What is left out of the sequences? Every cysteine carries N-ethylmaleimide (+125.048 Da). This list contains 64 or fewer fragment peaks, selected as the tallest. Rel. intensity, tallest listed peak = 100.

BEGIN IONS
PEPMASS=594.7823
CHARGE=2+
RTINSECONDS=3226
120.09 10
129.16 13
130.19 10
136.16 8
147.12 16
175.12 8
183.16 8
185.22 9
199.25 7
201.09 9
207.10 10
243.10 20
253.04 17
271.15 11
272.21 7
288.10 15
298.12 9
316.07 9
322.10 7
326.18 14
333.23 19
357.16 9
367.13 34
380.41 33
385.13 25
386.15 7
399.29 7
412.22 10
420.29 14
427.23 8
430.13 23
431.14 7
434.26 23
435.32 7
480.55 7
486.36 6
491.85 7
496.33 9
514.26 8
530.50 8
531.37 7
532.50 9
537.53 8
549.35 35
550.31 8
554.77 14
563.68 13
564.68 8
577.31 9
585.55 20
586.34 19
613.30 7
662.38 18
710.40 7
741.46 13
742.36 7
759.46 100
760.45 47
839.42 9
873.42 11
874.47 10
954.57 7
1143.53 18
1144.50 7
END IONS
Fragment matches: 147.12 [y1]; 333.23 [y3]; 434.26 [y4]; 549.35 [y5]; 662.38 [y6]; 759.46 [y7]; 380.41 [y7^2]; 873.42 [y8]; 316.07 [b2]; 430.13 [b3]; 129.16 [y1-H2O]; 741.46 [y7-H2O]; 298.12 [b2-H2O]; 412.22 [b3-H2O]; 839.42 [b7-NH3]; 201.09 [a1]; 288.10 [a2]; 431.14 [b3 13C]; 435.32 [y4 13C]; 550.31 [y5 13C]; 760.45 [y7 13C]
Match: CSNPLDTSVK (secure)
PTMs: only the fixed ones
Molecular formula: C49H81N13O19S
Error: +0.7 ppm
Intensity explained: 48%
Cleavages seen: 7 of 9
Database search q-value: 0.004
Precursor neutral mass: 1187.550 Da

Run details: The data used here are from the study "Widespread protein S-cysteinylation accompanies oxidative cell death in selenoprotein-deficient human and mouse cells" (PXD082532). Species in the dataset: Homo sapiens and Mus musculus. In situ TCA precipitation, lysis with NEM thiol blocking, acetone re-precipitation, in-gel trypsin digestion; C18 nanoLC 130-min gradient, Orbitrap Fusion Lumos with FAIMS (-40/-55/-70 V), DDA with HCD and ion-trap MS2. Protease: trypsin. Acquisition: HCD on Orbitrap Fusion Lumos. Fragment masses are of low resolution, good to about 0.5 m/z.